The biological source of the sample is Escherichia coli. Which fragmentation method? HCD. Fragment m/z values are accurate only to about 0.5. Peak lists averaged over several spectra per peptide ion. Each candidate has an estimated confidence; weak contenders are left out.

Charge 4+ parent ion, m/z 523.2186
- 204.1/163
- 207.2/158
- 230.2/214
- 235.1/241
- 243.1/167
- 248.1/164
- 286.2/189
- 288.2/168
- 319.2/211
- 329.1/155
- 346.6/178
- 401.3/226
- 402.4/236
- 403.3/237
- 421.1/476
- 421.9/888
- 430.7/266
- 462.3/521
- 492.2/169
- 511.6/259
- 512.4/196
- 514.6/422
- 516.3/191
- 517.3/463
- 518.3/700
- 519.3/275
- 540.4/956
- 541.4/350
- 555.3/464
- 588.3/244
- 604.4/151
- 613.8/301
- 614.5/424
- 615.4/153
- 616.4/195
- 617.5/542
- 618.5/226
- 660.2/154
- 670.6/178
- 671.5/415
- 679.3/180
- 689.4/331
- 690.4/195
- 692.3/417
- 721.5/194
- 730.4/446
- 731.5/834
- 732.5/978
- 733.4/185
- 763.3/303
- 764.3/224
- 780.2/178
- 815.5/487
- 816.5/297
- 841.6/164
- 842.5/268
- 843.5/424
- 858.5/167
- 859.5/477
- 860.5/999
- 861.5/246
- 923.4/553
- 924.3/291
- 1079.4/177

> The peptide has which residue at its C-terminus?
Arginine, written R.

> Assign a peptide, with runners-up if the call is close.
SVVSC[Carbamidomethyl]DTDFGVC[Carbamidomethyl]AHC[Carbamidomethyl]YGR (confidence 0.99)

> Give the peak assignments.
ion	m/z
y9++	540.4
y7	923.4
y7++	462.3
y14++	859.5
y4	555.3
y5	692.3
y11++	671.5
y6	763.3
y10++	613.8
y7 M+1	924.3
b3	286.2
y9	1079.4

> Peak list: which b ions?
b3.

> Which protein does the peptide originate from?
DNA-directed RNA polymerase subunit beta' (rpoC, P0A8T7), residues 884 to 901.